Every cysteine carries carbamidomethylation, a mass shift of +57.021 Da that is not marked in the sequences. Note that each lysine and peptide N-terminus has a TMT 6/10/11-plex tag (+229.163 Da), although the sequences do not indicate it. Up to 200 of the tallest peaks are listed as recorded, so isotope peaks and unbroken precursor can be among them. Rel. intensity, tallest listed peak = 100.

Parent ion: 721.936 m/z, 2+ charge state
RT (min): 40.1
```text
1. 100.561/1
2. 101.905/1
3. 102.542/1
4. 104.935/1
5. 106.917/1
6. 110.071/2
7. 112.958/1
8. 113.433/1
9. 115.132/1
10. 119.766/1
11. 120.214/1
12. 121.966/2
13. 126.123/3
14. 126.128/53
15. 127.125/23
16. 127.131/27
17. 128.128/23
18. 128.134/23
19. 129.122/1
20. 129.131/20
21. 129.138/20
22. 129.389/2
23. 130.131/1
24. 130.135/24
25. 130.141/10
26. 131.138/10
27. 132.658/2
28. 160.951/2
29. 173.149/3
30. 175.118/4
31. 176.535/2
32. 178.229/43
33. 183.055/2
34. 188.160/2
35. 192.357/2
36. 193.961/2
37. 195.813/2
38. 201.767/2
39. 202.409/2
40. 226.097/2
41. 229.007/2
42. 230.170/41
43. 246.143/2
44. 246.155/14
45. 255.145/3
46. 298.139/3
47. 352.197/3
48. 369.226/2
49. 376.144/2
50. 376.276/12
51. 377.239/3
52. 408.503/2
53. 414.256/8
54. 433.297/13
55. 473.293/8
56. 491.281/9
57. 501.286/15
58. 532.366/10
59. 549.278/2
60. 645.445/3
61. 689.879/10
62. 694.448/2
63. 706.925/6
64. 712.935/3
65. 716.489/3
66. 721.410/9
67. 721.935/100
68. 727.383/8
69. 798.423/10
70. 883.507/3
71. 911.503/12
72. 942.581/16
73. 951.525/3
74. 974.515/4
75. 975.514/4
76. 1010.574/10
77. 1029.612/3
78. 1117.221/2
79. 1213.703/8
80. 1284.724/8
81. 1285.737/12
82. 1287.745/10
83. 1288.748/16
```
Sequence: PSSPEALVGK
Match probability: 99%
Formula: C59[13C]8H113N13[15N]2O19
Calculated monoisotopic mass: 1441.8546 Da
Share of listed intensity explained: 69%
Backbone bonds with an ion: 7 of 9
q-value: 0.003
Protein match: Complement C3 (C3, P01026)
Organism: Rattus norvegicus
Precursor neutral mass: 1441.857 Da
Peak assignments: 126.123: reporter | 126.128: reporter | 127.125: reporter | 127.131: reporter | 128.128: reporter | 128.134: reporter | 129.131: reporter | 129.138: reporter | 130.131: reporter | 130.135: reporter | 130.141: reporter | 131.138: reporter | 230.170: tag ion | 298.139: internal PEA | 376.276: y(1) | 414.256: b(2) | 433.297: y(2) | 473.293: a(3) | 501.286: b(3) | 532.366: y(3) | 645.445: y(4) | 712.935: p-H2O²⁺ | 716.489: y(5) | 721.935: p²⁺ | 727.383: b(5) | 798.423: b(6) | 883.507: a(7) | 911.503: b(7) | 942.581: y(7) | 1010.574: b(8) | 1029.612: y(8)

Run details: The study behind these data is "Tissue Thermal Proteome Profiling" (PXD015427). The biological source of the sample is Rattus norvegicus. Protein digestion was performed with trypsin. Peptides were fragmented with HCD and the spectra were recorded on Q Exactive.